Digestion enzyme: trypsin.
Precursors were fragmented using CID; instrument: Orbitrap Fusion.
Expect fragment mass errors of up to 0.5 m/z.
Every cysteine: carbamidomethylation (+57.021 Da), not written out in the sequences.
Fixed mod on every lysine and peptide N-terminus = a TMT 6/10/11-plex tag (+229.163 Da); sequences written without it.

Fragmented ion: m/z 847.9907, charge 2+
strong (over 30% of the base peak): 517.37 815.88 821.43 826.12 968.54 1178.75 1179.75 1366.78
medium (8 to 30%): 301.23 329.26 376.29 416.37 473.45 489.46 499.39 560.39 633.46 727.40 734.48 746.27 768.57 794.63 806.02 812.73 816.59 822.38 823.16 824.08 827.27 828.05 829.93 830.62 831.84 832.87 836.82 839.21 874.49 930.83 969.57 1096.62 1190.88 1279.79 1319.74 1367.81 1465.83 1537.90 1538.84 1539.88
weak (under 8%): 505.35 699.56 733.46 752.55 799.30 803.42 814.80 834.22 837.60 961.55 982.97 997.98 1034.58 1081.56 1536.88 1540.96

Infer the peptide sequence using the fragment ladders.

A neutral mass of 1693.967 Da follows from the precursor at m/z 847.9907 with charge 2+.

Series: y; read from: C-terminus; start: water plus a proton (19.018):
y1 376.29: +357.27 = K(+229.16)
y2 505.35: +129.06 = E
y3 633.46: +128.11 = Q
y4 734.48: +101.02 = T
y5 821.43: +86.95 = S
y6 968.54: +147.11 = F
y7 1081.56: +113.02 = L/I
y8 1178.75: +97.19 = P
y9 1279.79: +101.04 = T
y10 1366.78: +86.99 = S
Step from the final y ion to the whole peptide (MH+): 328.19 = V with the terminal +229.16

b ions read from the N-terminal end; the starting point is a proton (1.007):
b1 329.26: +328.25 = V with the terminal +229.16
b2 416.37: +87.11 = S
b3 517.37: +101.00 = T
b5 727.40: +210.03 = tentatively L/I + P, order unknown
b6 874.49: +147.09 = F
b7 961.55: +87.06 = S
b 1319.74: +358.19 = a gap, not read here
The gap from the last b ion to the whole peptide (MH+, less water) is 357.22, which corresponds to K(+229.16)

Matched to VSTPIFSTQEK, 1693.966 Da calc. The steps do not tell L from I, so the letters chosen there are not shown by the ladders.

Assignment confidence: 99%
Explained peaks: 301.23 a1, 329.26 b1, 376.29 y1, 416.37 b2, 489.46 a3, 499.39 b3-H2O, 505.35 y2, 517.37 b3, 633.46 y3, 699.56 a5, 727.40 b5, 734.48 y4, 803.42 y5-H2O, 821.43 y5, 822.38 y5 isotope, 839.21 precursor-H2O++, 874.49 b6, 961.55 b7, 968.54 y6, 969.57 y6 isotope, 1034.58 a8, 1081.56 y7, 1178.75 y8, 1179.75 y8 isotope, 1279.79 y9, 1319.74 b10, 1366.78 y10, 1367.81 y10 isotope